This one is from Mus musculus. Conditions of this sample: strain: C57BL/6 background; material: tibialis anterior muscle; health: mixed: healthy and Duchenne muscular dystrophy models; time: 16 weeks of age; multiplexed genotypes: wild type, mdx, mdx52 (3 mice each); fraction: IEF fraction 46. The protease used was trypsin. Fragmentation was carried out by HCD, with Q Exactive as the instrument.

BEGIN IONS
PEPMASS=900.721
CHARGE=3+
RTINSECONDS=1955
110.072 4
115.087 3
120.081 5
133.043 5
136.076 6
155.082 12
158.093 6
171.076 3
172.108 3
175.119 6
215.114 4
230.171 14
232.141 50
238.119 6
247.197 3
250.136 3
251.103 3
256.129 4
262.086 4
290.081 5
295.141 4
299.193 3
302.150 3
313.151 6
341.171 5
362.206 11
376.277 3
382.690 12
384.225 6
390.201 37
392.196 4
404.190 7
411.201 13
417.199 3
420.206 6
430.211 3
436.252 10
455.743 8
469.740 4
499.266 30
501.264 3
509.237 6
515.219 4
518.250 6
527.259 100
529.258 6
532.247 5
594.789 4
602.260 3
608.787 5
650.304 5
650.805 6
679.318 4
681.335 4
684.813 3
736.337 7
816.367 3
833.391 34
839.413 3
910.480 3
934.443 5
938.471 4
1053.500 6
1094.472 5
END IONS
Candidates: {"[TMT6plex]-C[Carbamidomethyl]HPGTGVDYTC[Carbamidomethyl]EC[Carbamidomethyl]TPGFQGDGR": "very strong, 99%"}
Modified residues: a TMT 6/10/11-plex tag on the N-terminus, carbamidomethylation on C1, carbamidomethylation on C11 and carbamidomethylation on C13 | Backbone bonds with an ion: 16 of 21 | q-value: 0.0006 | Protein: Nidogen-2 (Nid2, O88322) | Residues: 799-820 | Observed mass: 2699.141 Da
Fragment annotation: {"b2+": 527.259, "y2+": 232.141, "b1+": 390.201, "y8+": 833.391, "a2+": 499.266, "whole tag": 230.171, "b6-H2O++": 411.201, "int. PG": 155.082, "b5-H2O++": 382.690, "a1+": 362.206, "y7+": 736.337, "y4+": 404.190, "y1-NH3+": 158.093, "b8+": 1053.500, "immonium Y": 136.076, "int. PGT-H2O": 238.119, "y1+": 175.119, "b6++": 420.206, "b10-H2O++ iso1": 650.805, "b8-H2O++": 518.250, "int. PGTG": 313.151, "y9+": 934.443, "y5+": 532.247, "int. C[Carbamidomethyl]E": 290.081, "b4++": 341.171, "immonium F": 120.081, "b10-H2O++": 650.304, "b9++": 608.787, "y10+": 1094.472, "immonium C(cam)": 133.043, "y6+": 679.318, "int. PGT": 256.129, "int. TC[Carbamidomethyl]": 262.086, "b4+": 681.335, "b7++": 469.740, "y2-NH3+": 215.114, "b7+": 938.471, "immonium H": 110.072, "y5-NH3+": 515.219, "a7+": 910.480, "int. PGF": 302.150, "int. PGFQGD": 602.260, "int. PGFQ": 430.211, "b6+": 839.413, "y8-NH3+": 816.367, "y8++": 417.199}